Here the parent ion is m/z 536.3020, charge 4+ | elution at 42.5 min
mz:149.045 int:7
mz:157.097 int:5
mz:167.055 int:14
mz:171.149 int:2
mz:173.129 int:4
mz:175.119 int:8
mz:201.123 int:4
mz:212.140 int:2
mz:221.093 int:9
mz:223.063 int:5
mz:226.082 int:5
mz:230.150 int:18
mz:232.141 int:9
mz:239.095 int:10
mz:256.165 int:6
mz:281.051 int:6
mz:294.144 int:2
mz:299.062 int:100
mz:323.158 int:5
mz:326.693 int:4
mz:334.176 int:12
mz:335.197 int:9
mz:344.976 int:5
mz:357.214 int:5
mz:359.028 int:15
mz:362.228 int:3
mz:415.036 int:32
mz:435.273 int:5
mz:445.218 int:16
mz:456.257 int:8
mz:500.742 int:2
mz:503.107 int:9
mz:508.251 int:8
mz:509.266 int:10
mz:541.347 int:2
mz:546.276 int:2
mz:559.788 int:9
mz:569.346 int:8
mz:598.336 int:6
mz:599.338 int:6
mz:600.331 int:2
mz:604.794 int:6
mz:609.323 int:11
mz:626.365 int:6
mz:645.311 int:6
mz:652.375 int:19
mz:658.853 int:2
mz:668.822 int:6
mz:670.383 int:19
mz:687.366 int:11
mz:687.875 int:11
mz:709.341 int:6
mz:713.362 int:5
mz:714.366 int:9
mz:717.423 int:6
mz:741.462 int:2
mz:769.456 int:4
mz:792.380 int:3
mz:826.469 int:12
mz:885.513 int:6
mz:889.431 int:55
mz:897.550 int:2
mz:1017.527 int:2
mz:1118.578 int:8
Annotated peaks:
- y1, 175.119
- y2, 232.141
- y4, 508.251
- y5, 645.311
- y5++, 323.158
- y6, 792.380
- y7, 889.431
- y7++, 445.218
- y8, 1017.527
- y8++, 509.266
- y9, 1118.578
- y9++, 559.788
- y10++, 609.323
- y11++, 658.853
- y12++, 687.366
- b4, 456.257
- b5, 569.346
- b6, 670.383
- b7, 769.456
- b8, 826.469
- b6-H2O, 652.375
- b6-H2O++, 326.693
- a5, 541.347
- a7, 741.462
- int VGV, 256.165
- int TVGV, 357.214
Peptide call: ERGILTVGVVTKPFHFEGR - 99%
Mods: none
Molecular formula: C98H156N28O26
Monoisotopic mass: 2141.1746 Da
Protein match: Cell division protein FtsZ (ftsZ, B8H080)
Measured neutral mass: 2141.179 Da
Residues whose order the peaks leave open: E1-I4, F16-E17

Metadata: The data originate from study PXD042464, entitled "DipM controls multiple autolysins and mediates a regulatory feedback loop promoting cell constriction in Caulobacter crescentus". Source organism: Caulobacter vibrioides. Proteins were cut into peptides with trypsin. Precursors were fragmented using HCD; instrument: Q Exactive Plus.